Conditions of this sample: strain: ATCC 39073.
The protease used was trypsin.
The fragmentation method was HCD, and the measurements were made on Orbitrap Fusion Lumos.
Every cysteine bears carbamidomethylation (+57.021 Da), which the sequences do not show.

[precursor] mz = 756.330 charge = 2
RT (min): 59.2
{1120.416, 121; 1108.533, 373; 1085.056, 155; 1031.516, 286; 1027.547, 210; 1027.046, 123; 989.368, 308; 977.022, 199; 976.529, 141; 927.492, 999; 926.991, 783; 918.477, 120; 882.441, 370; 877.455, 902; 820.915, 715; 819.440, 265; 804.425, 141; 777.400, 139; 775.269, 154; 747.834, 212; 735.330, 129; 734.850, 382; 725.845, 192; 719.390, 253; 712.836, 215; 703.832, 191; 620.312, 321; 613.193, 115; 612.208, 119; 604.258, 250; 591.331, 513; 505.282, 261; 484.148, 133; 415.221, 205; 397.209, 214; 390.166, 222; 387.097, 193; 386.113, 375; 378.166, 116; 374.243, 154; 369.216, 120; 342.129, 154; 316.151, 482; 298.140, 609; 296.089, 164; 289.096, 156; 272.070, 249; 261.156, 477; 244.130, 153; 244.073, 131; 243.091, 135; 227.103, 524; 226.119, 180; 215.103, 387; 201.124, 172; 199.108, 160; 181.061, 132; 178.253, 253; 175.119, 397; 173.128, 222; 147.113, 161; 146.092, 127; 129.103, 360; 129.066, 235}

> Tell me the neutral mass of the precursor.
From (m/z − 1.00728) × 2 we get 1510.645 Da.

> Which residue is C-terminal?
Lysine, K.

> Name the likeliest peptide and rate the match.
QCDPEYVDMLNK
Assignment confidence: secure, 99%

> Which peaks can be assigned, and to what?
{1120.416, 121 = b9-18; 1108.533, 373 = y9; 1085.056, 155 = ?; 1031.516, 286 = ?; 1027.547, 210 = ?; 1027.046, 123 = ?; 989.368, 308 = b8-18; 977.022, 199 = ?; 976.529, 141 = ?; 927.492, 999 = ?; 926.991, 783 = ?; 918.477, 120 = ?; 882.441, 370 = y7; 877.455, 902 = ?; 820.915, 715 = ?; 819.440, 265 = ?; 804.425, 141 = ?; 777.400, 139 = ?; 775.269, 154 = b6-18; 747.834, 212 = ?; 735.330, 129 = ?; 734.850, 382 = ?; 725.845, 192 = ?; 719.390, 253 = ?; 712.836, 215 = ?; 703.832, 191 = ?; 620.312, 321 = y5; 613.193, 115 = b5-17; 612.208, 119 = b5-18; 604.258, 250 = int(PEYVD); 591.331, 513 = ?; 505.282, 261 = y4; 484.148, 133 = b4-17; 415.221, 205 = ?; 397.209, 214 = ?; 390.166, 222 = int(PEY); 387.097, 193 = b3-17; 386.113, 375 = b3-18; 378.166, 116 = int(YVD); 374.243, 154 = y3; 369.216, 120 = ?; 342.129, 154 = int(DPE); 316.151, 482 = ?; 298.140, 609 = ?; 296.089, 164 = ?; 289.096, 156 = b2; 272.070, 249 = b2-17; 261.156, 477 = y2; 244.130, 153 = y2-17; 244.073, 131 = ?; 243.091, 135 = ?; 227.103, 524 = ?; 226.119, 180 = ?; 215.103, 387 = ?; 201.124, 172 = ?; 199.108, 160 = ?; 181.061, 132 = ?; 178.253, 253 = ?; 175.119, 397 = ?; 173.128, 222 = ?; 147.113, 161 = y1; 146.092, 127 = ?; 129.103, 360 = y1-18; 129.066, 235 = ?}
Likely interfering peptide: VDTVVISTQHRPDIDMATLR (3+), giving y1 175.119, b2 215.103, b3 316.151, b4 415.221, y5 591.331, y7 819.440, y9 1031.516